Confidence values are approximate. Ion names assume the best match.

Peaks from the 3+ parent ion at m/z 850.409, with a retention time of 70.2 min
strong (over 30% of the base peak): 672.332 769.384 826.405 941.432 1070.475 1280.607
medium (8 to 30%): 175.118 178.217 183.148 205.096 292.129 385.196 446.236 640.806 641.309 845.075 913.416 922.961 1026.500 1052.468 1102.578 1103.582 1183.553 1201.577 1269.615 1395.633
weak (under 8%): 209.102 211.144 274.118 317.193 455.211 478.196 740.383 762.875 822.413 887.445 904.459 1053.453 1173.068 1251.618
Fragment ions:
y1 +R: 175.118
y3 +AA: 317.193
y4 +E: 446.236
y6 +PE: 672.332
y7 +P: 769.384
y7^2: 385.196
y8 +G: 826.405
y9 +D: 941.432
y10 +E: 1070.475
y11 +L: 1183.553
y12 +P: 1280.607
y12^2: 640.806
y13 +D: 1395.633
y16^2 +HLK: 887.445
y17^2 +A: 922.961
y22^2: 1173.068
y23^2 +G: 1201.577
b2 +FG: 205.096
b3 +S: 292.129
b5 +AD: 478.196
b9: 913.416
b10 +L: 1026.500
b12 +KD: 1269.615
b14^2 +PL: 740.383
y10-H2O: 1052.468
y10-NH3: 1053.453
b3-H2O: 274.118
b12-H2O: 1251.618
int(PL-CO): 183.148
int(AH): 209.102
int(PL): 211.144
int(DPLE): 455.211
y12^2 M+1: 641.309
Top hit: FGSADNIAHLKDPLEDGPPEEAAR
How sure: 0.99
Modifications: none; Monoisotopic mass: 2548.2194 Da; Explained intensity: 91%; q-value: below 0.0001; Protein: Transmembrane and coiled-coil domains protein 2 (TMCC2, O75069); Residues: 436-459; Species: Homo sapiens; Neutral mass: 2548.205 Da; Residues the ladder does not order: A4-D5, N6-I7, P19-E20

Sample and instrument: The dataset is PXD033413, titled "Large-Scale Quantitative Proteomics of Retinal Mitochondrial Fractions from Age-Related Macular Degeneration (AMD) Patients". Sample organism: Homo sapiens. Recorded for this sample: material: retinal pigment epithelium, organelle-enriched fraction; clinical group: early AMD (Minnesota Grading System stage 2). The enzyme used for digestion was trypsin. MS instrument: Orbitrap Fusion Lumos.